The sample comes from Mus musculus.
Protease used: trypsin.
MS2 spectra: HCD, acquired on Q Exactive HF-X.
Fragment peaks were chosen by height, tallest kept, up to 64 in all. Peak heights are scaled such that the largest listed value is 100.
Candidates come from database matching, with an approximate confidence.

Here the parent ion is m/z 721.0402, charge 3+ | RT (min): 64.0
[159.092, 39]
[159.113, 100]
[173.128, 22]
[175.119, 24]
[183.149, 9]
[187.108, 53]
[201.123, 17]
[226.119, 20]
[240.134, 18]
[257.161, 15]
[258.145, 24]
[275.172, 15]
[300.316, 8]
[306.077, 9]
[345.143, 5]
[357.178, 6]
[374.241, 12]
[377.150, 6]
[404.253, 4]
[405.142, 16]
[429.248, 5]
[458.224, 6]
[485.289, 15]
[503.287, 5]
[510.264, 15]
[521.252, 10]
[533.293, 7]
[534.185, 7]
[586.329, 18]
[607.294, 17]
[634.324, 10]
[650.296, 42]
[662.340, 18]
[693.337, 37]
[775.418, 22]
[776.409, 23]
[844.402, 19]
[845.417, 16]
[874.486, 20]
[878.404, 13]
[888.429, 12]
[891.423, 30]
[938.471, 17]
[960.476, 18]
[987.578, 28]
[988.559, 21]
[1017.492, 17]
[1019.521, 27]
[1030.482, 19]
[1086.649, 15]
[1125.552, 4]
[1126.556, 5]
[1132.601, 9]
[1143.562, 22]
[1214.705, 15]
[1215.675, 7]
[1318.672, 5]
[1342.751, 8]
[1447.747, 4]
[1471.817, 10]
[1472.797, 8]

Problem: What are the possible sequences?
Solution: SVVCSDVEQQVIVIEEEKK
ID confidence: 0.99

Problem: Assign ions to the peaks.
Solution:
a2 159.11
b2 187.11
y8 987.58
y4-H2O²⁺ 258.15
y6 775.42
y7 874.49
y5 662.34
y16²⁺ 938.47
internal VCSD 405.14
y10 1214.71
y9 1086.65
y8-H2O²⁺ 485.29
y12 1471.82
internal CSD 306.08
y11 1342.75
y4 533.29
internal VEQ 357.18
y3 404.25

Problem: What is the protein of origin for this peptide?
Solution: Probable ATP-dependent RNA helicase DDX46 (Ddx46, Q569Z5), residues 587 to 605.

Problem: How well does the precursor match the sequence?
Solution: Calc. m/z 721.0401, error +0.2 ppm.

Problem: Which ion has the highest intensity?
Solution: The identity of the m/z 159.113 peak is a2: the first 2 residues (SV), charge 1+, minus CO.

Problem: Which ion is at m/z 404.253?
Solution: Peak m/z 404.253 -> y3: the last 3 residues (EKK), charge 1+.